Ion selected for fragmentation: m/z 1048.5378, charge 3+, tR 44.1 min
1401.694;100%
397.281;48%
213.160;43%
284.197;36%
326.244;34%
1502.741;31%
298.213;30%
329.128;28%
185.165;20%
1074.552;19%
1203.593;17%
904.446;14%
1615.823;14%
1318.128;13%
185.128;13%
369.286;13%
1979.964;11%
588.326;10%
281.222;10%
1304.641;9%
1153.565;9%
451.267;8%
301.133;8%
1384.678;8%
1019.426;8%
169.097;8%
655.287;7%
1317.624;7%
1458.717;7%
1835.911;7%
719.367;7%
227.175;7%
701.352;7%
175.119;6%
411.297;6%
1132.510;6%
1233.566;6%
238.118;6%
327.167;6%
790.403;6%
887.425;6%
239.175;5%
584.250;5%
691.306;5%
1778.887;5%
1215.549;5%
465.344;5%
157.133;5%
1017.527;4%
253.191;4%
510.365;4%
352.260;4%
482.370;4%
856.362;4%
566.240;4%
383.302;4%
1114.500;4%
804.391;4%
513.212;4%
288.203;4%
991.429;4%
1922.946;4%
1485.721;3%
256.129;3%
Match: VLIALPAC[+57.0215]PSAAGSGYLTPTEGINAMHYLR - 0.99
Elemental formula: C140H223N37O41S2 | Calculated mass: 3142.5944 Da | Precursor mass error: -0.9 ppm | Share of listed intensity explained: 81% | Bonds covered: 23 of 29 | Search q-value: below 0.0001 | Protein's organism: Flavobacterium johnsoniae | Observed mass: 3142.592 Da | Stretches of unproven order: V1-L2, P6-C8, P9-A12
Peaks accounted for: y_1 +R = 175.119 | y_2 +L = 288.203 | y_3 +Y = 451.267 | y_4 +H = 588.326 | y_5 +M = 719.367 | y_6 +A = 790.403 | y_7 +N = 904.446 | y_8 +I = 1017.527 | y_9 +G = 1074.552 | y_10 +E = 1203.593 | y_11 +T = 1304.641 | y_12 +P = 1401.694 | y_12++ = 701.352 | y_13 +T = 1502.741 | y_14 +L = 1615.823 | y_15 +Y = 1778.887 | y_16 +G = 1835.911 | y_17 +S = 1922.946 | y_18 +G = 1979.964 | y_22++ = 1153.565 | y_25++ +PAC[+57.0215] = 1317.624 | b_2 +VL = 213.160 | b_3 +I = 326.244 | b_4 +A = 397.281 | b_5 +L = 510.365 | y_7-NH3 = 887.425 | y_12-NH3 = 1384.678 | y_13-NH3 = 1485.721 | a_2 = 185.165 | a_4 = 369.286 | a_5 = 482.370 | IA-CO internal = 157.133 | PA internal = 169.097 | IA internal = 185.128 | LI internal = 227.175 | PSA-H2O internal = 238.118 | PSA internal = 256.129 | LIA internal = 298.213 | PSAA internal = 327.167 | PAC[+57.0215] internal = 329.128 | LIAL internal = 411.297 | PAC[+57.0215]PS internal = 513.212 | PAC[+57.0215]PSA internal = 584.250 | y_25++ M+1 = 1318.128

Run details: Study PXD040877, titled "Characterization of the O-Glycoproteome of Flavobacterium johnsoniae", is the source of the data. Sample: Flavobacterium johnsoniae UW101. Recorded for this sample: strain: UW101; extract: SDS-PAGE gel bands, trypsin digest. The proteins underwent trypsin digestion. Instrument for these spectra: Orbitrap Fusion Lumos.